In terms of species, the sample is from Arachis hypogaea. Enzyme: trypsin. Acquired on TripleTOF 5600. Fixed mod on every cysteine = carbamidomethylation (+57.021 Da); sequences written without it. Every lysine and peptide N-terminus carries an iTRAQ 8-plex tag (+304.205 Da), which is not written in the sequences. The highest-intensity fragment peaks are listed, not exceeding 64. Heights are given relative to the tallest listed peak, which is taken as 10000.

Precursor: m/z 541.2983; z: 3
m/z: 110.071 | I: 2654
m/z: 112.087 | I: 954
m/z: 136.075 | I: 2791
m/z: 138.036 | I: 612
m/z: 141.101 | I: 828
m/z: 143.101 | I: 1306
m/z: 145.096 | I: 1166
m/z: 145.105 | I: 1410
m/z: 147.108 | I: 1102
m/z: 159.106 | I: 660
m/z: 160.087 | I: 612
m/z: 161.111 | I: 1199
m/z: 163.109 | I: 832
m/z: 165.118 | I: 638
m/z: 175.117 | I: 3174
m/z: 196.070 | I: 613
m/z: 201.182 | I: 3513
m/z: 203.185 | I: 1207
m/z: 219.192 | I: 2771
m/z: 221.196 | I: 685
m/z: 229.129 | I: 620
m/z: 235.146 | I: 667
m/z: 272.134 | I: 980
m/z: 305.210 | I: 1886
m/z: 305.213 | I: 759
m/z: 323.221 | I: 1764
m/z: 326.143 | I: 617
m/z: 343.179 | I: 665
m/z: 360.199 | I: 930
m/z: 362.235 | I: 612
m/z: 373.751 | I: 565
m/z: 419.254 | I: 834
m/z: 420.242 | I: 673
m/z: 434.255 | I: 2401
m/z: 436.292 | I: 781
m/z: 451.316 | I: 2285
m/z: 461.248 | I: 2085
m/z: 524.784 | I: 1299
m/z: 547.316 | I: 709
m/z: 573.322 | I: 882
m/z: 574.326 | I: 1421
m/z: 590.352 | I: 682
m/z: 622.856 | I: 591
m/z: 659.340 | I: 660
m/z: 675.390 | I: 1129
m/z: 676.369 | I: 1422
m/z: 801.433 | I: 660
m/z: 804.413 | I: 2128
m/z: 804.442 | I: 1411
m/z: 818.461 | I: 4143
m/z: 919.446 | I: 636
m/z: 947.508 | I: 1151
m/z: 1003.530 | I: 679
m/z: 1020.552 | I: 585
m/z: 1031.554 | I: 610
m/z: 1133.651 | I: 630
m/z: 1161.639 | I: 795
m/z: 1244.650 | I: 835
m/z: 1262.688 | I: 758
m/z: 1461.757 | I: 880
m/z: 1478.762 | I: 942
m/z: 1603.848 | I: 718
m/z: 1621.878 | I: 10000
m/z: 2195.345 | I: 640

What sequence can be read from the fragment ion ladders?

For the precursor at m/z 541.2983 in charge state 3+, the neutral mass is 1620.873 Da.

y series (read from the C-terminus; start 19.018, water plus a proton):
y1 175.117: +156.099 = R
y3 360.199: +185.082 = perhaps A + N, or G + Q (order unknown)
y4 461.248: +101.049 = T
y5 574.326: +113.078 = L/I
y6 675.390: +101.064 = T
y7 804.413: +129.023 = E
y8 919.446: +115.033 = D
From the last y ion up to MH+: 702.43 = a stretch of undetermined residues

The b ions, taken from the N-terminus, build up from a proton (1.007):
b1 434.255: +433.248 = E with the terminal +304.21
b2 590.352: +156.097 = R
b4 818.461: +228.109 = perhaps D + L/I, or E + V, or M + P (order unknown)
b5 947.508: +129.047 = E
b7 1161.639: +214.131 = perhaps L/I + T (order unknown)
b8 1262.688: +101.049 = T
Subtracting water and the last b ion from MH+: 341.18 = a stretch of undetermined residues

From b 590.352, y 919.446 and the neutral mass: 113.09 = L/I

So far the sequence reads ERLDETLT(185.082 Da)R, with masses in place of the unread parts. Read L as L or I.

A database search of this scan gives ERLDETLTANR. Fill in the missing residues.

AN accounts for the 185.082 gap (calc. 185.080).
Whole peptide: calculated 1620.874 Da, measured 1620.873.

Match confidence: 99%
Annotated peaks: 175.117 y(1) +R; 360.199 y(3) +AN; 461.248 y(4) +T; 574.326 y(5) +L; 675.390 y(6) +T; 804.413 y(7) +E; 919.446 y(8) +D; 434.255 b(1) +E; 590.352 b(2) +R; 818.461 b(4) +LD; 947.508 b(5) +E; 524.784 b(6)^2 +T; 1161.639 b(7) +L; 1262.688 b(8) +T; 272.134 y(2)-NH3; 343.179 y(3)-NH3; 573.322 b(2)-NH3; 801.433 b(4)-NH3; 1133.651 a(7); 1621.878 p; 112.087 Imm-R-NH3; 305.213 whole tag